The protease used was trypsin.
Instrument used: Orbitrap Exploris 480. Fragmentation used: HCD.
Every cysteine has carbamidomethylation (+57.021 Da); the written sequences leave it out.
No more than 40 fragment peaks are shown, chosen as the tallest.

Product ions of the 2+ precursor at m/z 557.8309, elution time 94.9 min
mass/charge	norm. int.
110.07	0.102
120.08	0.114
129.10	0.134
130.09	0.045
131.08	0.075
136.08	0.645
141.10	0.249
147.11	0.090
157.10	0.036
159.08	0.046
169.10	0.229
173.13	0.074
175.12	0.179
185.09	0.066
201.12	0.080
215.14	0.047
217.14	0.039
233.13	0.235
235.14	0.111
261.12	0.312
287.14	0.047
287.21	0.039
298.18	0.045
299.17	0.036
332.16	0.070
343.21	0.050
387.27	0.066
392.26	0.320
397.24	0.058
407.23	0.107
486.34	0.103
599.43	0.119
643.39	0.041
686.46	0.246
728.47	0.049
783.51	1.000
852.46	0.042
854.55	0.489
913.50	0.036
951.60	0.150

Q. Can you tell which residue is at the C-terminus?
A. Arginine (R).

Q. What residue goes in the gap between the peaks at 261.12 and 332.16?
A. Taking the difference yields 71.04, in agreement with alanine (A), residue mass 71.04.

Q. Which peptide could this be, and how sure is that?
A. {"YPAPSLVIVR": "good, 90%"}

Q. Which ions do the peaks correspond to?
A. 136.08 = Imm-Y | 141.10 = int PA-CO | 157.10 = int PS-CO | 169.10 = int PA | 173.13 = int SL-CO | 175.12 = y1 | 185.09 = int PS | 201.12 = int SL | 233.13 = a2 | 261.12 = b2 | 298.18 = int PSL | 332.16 = b3 | 387.27 = y3 | 392.26 = y7++ | 397.24 = int PSLV | 486.34 = y4 | 599.43 = y5 | 686.46 = y6 | 783.51 = y7 | 854.55 = y8 | 951.60 = y9

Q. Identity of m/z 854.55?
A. The annotation at m/z 854.55 is y8, which stands for the last 8 residues (APSLVIVR), charge 1+.